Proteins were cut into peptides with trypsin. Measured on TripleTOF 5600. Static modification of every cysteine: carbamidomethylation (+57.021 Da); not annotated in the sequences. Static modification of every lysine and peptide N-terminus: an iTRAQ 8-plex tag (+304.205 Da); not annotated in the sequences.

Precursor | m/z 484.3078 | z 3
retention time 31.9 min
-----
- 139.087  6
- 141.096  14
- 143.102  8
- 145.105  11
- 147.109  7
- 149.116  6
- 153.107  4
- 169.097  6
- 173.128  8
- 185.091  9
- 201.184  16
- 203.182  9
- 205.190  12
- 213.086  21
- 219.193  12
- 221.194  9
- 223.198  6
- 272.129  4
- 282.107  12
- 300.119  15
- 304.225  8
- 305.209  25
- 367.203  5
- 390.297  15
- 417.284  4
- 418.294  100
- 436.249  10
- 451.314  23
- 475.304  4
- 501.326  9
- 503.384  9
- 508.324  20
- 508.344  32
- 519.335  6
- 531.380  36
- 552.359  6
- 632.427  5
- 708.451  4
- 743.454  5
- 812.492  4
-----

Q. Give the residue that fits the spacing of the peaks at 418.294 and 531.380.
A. A residue mass of 113.084, that of leucine or isoleucine (L/I), matches the observed gap of 113.086.

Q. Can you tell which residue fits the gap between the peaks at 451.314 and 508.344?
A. The peaks are 57.030 apart, matching glycine (G) with residue mass 57.021.

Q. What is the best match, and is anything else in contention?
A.
* LIPDSIGK, probability 99%

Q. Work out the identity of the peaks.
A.
- internal-PD-CO, 185.091
- internal-PD, 213.086
- internal-PDS-H2O, 282.107
- internal-PDS, 300.119
- tag ion, 305.209
- a1, 390.297
- b1, 418.294
- y1, 451.314
- a2, 503.384
- y2, 508.344
- b2, 531.380
- y4, 708.451
- b4, 743.454
- b5-H2O, 812.492

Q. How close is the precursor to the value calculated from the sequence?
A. By calculation the m/z is 484.3078, which means an error of 0.0 ppm.

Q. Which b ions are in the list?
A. b1, b2 and b4.

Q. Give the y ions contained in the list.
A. y1, y2 and y4.